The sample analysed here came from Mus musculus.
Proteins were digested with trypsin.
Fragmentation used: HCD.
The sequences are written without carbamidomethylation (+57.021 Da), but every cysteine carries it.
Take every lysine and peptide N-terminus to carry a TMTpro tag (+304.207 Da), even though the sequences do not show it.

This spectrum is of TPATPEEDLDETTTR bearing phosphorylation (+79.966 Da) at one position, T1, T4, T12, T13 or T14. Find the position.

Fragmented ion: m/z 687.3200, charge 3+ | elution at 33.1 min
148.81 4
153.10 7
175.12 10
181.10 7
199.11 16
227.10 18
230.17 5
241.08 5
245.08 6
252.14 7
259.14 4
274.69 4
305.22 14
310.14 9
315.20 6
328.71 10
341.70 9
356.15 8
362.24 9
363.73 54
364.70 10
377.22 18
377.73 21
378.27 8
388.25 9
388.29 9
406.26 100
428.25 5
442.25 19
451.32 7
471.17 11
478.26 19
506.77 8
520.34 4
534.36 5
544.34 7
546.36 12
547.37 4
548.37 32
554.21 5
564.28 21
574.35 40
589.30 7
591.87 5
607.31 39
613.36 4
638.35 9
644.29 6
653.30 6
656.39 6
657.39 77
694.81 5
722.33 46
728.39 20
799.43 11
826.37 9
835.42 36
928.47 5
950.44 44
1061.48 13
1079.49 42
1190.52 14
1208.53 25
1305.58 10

b1 at 406.26 and b3 at 574.35: consistent with T4, not with T1. Agreement with y6 at 722.33, y8 at 950.44 and y9 at 1079.49 is found for T4 but not for T12. Placement on T4 fits y6 at 722.33, y8 at 950.44 and y9 at 1079.49; placement on T13 does not. The modification resides on T4; written in full, TPAT(+79.97)PEEDLDETTTR.

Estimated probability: 99%
Fragment assignments:
m/z 175.12: y1
m/z 199.11: internal PE-CO
m/z 227.10: internal PE
m/z 245.08: internal ED
m/z 259.14: y2-NH3
m/z 305.22: whole tag
m/z 356.15: internal PEE
m/z 377.22: y3
m/z 378.27: a1
m/z 406.26: b1
m/z 471.17: internal PEED
m/z 478.26: y4
m/z 546.36: a3
m/z 574.35: b3
m/z 589.30: y5-H2O
m/z 607.31: y5
m/z 644.29: y11-H2O 2+
m/z 653.30: y11 2+
m/z 657.39: b4-H3PO4
m/z 694.81: y12-H3PO4 2+
m/z 722.33: y6
m/z 835.42: y7
m/z 950.44: y8
m/z 1061.48: y9-H2O
m/z 1079.49: y9
m/z 1190.52: y10-H2O
m/z 1208.53: y10
m/z 1305.58: y11